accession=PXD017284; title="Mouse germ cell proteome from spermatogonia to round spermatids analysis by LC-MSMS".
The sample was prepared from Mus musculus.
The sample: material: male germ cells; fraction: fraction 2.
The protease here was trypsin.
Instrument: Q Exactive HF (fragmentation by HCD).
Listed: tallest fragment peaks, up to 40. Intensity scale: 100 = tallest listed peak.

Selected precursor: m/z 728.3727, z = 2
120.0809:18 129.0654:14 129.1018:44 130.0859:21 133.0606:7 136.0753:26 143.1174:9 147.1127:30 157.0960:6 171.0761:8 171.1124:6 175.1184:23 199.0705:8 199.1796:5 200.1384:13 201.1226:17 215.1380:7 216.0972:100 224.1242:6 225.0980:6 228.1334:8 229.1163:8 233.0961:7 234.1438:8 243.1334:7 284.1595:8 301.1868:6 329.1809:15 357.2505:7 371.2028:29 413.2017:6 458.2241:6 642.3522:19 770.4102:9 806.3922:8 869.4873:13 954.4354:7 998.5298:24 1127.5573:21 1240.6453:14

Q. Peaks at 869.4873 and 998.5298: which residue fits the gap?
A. Between the peaks lies a gap of 129.0425, matching glutamate (E), for which the residue mass is 129.0426.

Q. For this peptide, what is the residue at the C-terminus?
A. Lysine (K).

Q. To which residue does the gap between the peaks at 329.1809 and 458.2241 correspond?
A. The two peaks differ by 129.0432; this matches glutamate (E), residue mass 129.0426.

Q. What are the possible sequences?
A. TNLEEVQSALHSK
Probability: 99%
Lower-ranked matches: -

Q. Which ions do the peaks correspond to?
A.
  216.0972 b2
  129.1018 y1-H2O
  147.1127 y1
  371.2028 y3
  998.5298 y9
  1127.5573 y10
  130.0859 y1-NH3
  642.3522 y6
  201.1226 int. EV-CO
  329.1809 b3
  1240.6453 y11
  200.1384 int. NL-CO
  869.4873 y8
  770.4102 y7
  199.0705 b2-NH3
  228.1334 int. NL
  229.1163 int. EV
  234.1438 y2
  243.1334 int. LE
  215.1380 int. LE-CO
  954.4354 b9-H2O
  458.2241 b4
  301.1868 a3
  225.0980 int. HS

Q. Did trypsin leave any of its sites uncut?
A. Zero.

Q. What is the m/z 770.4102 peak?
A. The peak at m/z 770.4102 belongs to y7, i.e. the last 7 residues (QSALHSK), charge 1+.

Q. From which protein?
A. Kinesin-like protein KIF15 (Kif15, Q6P9L6), residues 1268 to 1280.